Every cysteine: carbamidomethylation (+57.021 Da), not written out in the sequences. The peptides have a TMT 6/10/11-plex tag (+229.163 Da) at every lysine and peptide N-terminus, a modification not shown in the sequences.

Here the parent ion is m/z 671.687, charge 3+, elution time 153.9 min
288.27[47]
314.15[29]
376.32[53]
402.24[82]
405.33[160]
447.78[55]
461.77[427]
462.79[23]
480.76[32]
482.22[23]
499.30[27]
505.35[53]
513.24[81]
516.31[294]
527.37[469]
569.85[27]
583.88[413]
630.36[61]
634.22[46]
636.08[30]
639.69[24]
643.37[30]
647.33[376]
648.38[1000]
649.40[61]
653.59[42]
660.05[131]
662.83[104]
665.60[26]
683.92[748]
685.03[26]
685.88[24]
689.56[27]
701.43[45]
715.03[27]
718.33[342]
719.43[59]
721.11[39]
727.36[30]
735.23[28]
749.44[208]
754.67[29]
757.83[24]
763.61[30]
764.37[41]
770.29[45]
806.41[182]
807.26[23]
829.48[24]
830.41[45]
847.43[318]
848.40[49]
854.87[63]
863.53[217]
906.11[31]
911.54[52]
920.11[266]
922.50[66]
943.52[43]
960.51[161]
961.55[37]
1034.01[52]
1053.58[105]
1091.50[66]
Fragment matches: 288.27 [y2 +LR]; 402.24 [y3 +N]; 516.31 [y4 +N]; 647.33 [y5 +M]; 718.33 [y6 +A]; 847.43 [y7 +E]; 960.51 [y8 +L]; 480.76 [y8²⁺]; 1091.50 [y9 +M]; 660.05 [y11²⁺ +DL]; 482.22 [b2 +DH]; 405.33 [b5²⁺ +VLD]; 922.50 [b6 +L]; 461.77 [b6²⁺]; 1053.58 [b7 +M]; 527.37 [b7²⁺]; 583.88 [b8²⁺ +L]; 648.38 [b9²⁺ +E]; 683.92 [b10²⁺ +A]; 749.44 [b11²⁺ +M]; 806.41 [b12²⁺ +N]; 863.53 [b13²⁺ +N]; 920.11 [b14²⁺ +L]; 499.30 [y4-NH3]; 830.41 [y7-NH3]; 719.43 [y6 M+1]; 848.40 [y7 M+1]; 961.55 [y8 M+1]
Candidate sequences:
1. DHVLDLMLEAMNNLR | 99%
Elemental formula: C83[13C]4H146N23[15N]O26S2; Calculated mass: 2012.0386 Da; Share of listed intensity explained: 81%; Backbone bonds with an ion: 12 of 14; Source protein: Polypeptide N-acetylgalactosaminyltransferase 6 (GALNT6, Q8NCL4); Residues: 51-65; Protein's organism: Homo sapiens

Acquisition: The sample is from Homo sapiens. Sample details: fraction: 5. The proteins were cleaved with trypsin. Data were collected with CID fragmentation on Orbitrap Fusion Lumos. The fragment scans are low resolution (about ±0.5 m/z).